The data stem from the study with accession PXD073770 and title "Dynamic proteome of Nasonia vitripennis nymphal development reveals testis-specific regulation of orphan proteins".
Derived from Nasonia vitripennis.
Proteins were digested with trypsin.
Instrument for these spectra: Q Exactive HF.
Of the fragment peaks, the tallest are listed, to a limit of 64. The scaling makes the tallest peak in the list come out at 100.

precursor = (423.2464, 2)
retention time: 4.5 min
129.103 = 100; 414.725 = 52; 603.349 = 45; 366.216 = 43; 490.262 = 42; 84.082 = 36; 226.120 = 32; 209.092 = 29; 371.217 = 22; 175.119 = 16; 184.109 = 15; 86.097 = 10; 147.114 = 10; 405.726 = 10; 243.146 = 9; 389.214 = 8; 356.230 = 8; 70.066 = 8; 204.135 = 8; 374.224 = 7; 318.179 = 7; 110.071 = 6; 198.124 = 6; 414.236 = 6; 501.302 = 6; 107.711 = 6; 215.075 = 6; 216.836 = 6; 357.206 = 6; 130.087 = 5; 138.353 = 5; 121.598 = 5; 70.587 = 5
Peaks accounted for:
147.114  y1 +K
204.135  y2 +G
318.179  y3 +N
389.214  y4 +A
490.262  y5 +T
603.349  y6 +L
243.146  b2 +NK
356.230  b3 +L
129.103  y1-H2O
130.087  y1-NH3
226.120  b2-NH3
414.236  prec-H2O²⁺
84.082  imm K-NH3
86.097  imm L/I
Candidates, best first:
* NKLTANGK (0.99)
Monoisotopic mass: 844.4767 Da
Matched intensity: 56%
Cleavages seen: 6 of 7
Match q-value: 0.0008
Protein match: Apolipophorins (100120378, A0A7M7G5E8)
Protein's organism: Nasonia vitripennis
Precursor neutral mass: 844.478 Da